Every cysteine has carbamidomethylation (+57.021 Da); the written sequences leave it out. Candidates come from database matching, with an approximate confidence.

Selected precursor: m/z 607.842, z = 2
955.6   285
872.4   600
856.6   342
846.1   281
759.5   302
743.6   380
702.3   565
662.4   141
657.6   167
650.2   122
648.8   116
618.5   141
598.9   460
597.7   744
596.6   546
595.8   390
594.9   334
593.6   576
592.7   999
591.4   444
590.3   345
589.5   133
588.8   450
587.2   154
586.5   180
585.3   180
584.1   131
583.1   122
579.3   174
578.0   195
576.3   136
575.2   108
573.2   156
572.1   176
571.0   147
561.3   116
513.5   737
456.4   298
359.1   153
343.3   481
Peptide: VCVIMVGLPAR (prob. 99%)
Modified residues: only the fixed ones
Chemical formula: C53H95N15O13S2
Monoisotopic mass: 1213.6675 Da
Cleavages seen: 6 of 10
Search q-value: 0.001
Observed mass: 1213.669 Da
Order not shown by the fragments: V1-C2, M5-V6, P9-R11
Ions assigned: 513.5 = y5, 872.4 = b8, 702.3 = b6, 343.3 = y3, 743.6 = y7, 856.6 = y8, 759.5 = b7, 456.4 = y4, 955.6 = y9, 585.3 = b5-H2O, 359.1 = b3

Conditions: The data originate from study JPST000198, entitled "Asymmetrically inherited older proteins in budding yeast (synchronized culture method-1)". The sample derives from Saccharomyces cerevisiae. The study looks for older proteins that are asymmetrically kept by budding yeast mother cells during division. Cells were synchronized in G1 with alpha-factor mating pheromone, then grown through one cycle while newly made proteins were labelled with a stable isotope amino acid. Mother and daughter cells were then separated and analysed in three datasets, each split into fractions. Recorded for this sample: material: mother cells; treatment: alpha-factor synchronization; time: one cell cycle after G1 release; fraction: fraction 24. The proteins had been digested by trypsin. The spectra were recorded on LTQ Orbitrap. Fragment tolerance: 0.5 m/z.